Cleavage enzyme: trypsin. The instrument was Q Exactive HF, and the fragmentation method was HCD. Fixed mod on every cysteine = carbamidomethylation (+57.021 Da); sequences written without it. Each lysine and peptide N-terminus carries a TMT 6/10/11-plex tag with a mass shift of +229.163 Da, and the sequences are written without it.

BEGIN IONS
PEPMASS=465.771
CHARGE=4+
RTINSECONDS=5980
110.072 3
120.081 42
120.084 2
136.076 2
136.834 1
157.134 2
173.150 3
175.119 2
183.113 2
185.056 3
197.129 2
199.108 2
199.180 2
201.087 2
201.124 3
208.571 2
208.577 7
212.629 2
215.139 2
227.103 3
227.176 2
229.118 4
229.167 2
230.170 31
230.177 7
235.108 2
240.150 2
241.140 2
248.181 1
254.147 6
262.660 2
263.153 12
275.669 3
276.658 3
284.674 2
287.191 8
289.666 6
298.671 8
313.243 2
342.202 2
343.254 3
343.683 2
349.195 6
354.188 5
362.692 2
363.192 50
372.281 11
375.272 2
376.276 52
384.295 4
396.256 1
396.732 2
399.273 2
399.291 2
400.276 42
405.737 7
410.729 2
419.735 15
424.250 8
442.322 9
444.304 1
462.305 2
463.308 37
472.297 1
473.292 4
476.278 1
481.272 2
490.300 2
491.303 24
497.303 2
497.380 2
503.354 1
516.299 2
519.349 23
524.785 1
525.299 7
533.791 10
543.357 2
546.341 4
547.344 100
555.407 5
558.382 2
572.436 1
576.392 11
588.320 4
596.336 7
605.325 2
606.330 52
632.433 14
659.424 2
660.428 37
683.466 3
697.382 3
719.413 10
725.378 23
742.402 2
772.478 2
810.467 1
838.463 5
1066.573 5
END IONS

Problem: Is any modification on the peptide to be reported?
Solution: No modifications to list.

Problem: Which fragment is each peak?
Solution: 110.072 immonium H | 120.081 immonium F | 212.629 b2 2+ | 230.170 tag ion | 254.147 b3-H2O 2+ | 263.153 b3 2+ | 287.191 b1 | 289.666 b4-H2O 2+ | 298.671 b4 2+ | 342.202 internal ILD | 354.188 b5-H2O 2+ | 363.192 b5 2+ | 376.276 y1 | 396.256 a2 | 410.729 b6-H2O 2+ | 419.735 b6 2+ | 424.250 b2 | 463.308 y2 | 476.278 b7 2+ | 497.303 a3 | 524.785 b8-H2O 2+ | 525.299 b3 | 533.791 b8 2+ | 558.382 y3-H2O | 576.392 y3 | 596.336 b4 | 697.382 a5 | 725.378 b5 | 810.467 a6 | 838.463 b6 | 1066.573 b8

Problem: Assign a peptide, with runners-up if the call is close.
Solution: GHTAEILDFALSK
Confidence in the match: 0.99
Lower-ranked matches: nothing close

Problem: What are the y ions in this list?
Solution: y1, y2 and y3.

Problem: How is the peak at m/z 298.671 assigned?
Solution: Peak at m/z 298.671, assigned b4 2+: the first 4 residues (GHTA), charge 2+.